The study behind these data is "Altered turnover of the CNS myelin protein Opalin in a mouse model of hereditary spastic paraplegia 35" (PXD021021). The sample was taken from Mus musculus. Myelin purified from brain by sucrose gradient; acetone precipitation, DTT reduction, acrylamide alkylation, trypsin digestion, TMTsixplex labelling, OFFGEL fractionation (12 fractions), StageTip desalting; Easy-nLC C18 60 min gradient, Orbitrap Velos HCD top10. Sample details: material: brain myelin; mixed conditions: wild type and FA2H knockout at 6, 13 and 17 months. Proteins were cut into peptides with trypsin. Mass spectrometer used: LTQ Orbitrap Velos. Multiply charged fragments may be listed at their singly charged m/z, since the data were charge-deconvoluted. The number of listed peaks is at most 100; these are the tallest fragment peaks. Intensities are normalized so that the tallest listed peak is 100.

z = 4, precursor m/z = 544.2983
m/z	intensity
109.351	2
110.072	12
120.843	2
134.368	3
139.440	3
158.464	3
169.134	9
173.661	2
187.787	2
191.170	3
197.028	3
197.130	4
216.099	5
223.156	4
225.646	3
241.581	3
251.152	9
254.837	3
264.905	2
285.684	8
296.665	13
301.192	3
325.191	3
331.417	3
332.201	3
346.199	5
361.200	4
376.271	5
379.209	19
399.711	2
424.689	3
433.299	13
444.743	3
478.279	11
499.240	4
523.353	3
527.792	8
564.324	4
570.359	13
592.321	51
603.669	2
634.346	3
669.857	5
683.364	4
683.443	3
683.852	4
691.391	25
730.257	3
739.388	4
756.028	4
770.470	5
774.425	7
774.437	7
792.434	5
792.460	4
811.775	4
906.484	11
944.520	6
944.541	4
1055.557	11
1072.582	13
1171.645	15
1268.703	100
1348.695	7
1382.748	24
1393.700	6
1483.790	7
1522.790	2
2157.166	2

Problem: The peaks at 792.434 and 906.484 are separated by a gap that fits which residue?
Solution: Observed difference: 114.050. Matching residue: asparagine (N). Residue mass: 114.043.

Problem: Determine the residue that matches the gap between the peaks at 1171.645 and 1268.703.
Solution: Observed difference: 97.058. Matching residue: proline (P). Residue mass: 97.053.

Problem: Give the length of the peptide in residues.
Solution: It has 17 residues.

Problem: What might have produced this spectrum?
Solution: HLQVNVTNPVQC(+71.04)SLHGK(+229.16) (99%)

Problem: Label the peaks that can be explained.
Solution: [(110.072, "immonium H"), (169.134, "internal PV-CO"), (197.130, "internal PV"), (216.099, "internal TN"), (223.156, "a2"), (251.152, "b2"), (285.684, "y3++"), (296.665, "b5++"), (325.191, "internal PVQ"), (346.199, "b6++"), (361.200, "b3-H2O"), (379.209, "b3"), (433.299, "y2"), (444.743, "b8-H2O++"), (478.279, "b4"), (527.792, "y7-H2O++"), (564.324, "a5"), (570.359, "y3"), (592.321, "b5"), (683.364, "y10-NH3++"), (683.443, "y4"), (691.391, "b6"), (770.470, "y5"), (774.425, "b7-H2O"), (792.434, "b7"), (906.484, "b8"), (944.520, "y6"), (1055.557, "y7-NH3"), (1072.582, "y7"), (1171.645, "y8"), (1268.703, "y9"), (1382.748, "y10"), (1483.790, "y11")]

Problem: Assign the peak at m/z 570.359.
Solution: Peak m/z 570.359 -> y3: the last 3 residues (HGK), charge 1+.